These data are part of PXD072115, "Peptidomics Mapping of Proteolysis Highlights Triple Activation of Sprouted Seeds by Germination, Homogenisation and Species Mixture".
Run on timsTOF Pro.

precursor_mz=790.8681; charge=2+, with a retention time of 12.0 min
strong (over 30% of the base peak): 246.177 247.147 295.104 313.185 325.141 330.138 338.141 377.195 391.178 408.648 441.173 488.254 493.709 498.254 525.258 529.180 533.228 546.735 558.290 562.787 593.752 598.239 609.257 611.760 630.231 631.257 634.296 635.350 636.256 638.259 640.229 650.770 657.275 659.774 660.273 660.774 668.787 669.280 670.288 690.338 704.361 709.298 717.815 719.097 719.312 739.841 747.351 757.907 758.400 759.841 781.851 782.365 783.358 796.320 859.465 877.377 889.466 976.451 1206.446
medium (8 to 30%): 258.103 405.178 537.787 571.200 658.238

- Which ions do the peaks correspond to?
    246.177 y2
  330.138 b3
  441.173 b4-H2O
  488.254 y8-H2O^2+
  571.200 b5-NH3
  635.350 y5
  658.238 b6-NH3
  659.774 b11-NH3^2+
  690.338 y11^2+
  709.298 b12-NH3^2+
  717.815 b12^2+
  747.351 y12^2+
  781.851 prec-H2O^2+
  782.365 prec-NH3^2+
  889.466 y7-NH3

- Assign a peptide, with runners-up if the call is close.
  SNQEESRDFQNVK
Conf.: high, 98%

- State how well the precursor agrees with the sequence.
  Using the theoretical m/z of 790.8686, one obtains an error of -0.6 ppm.

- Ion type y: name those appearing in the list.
  y2, y5, y11 and y12.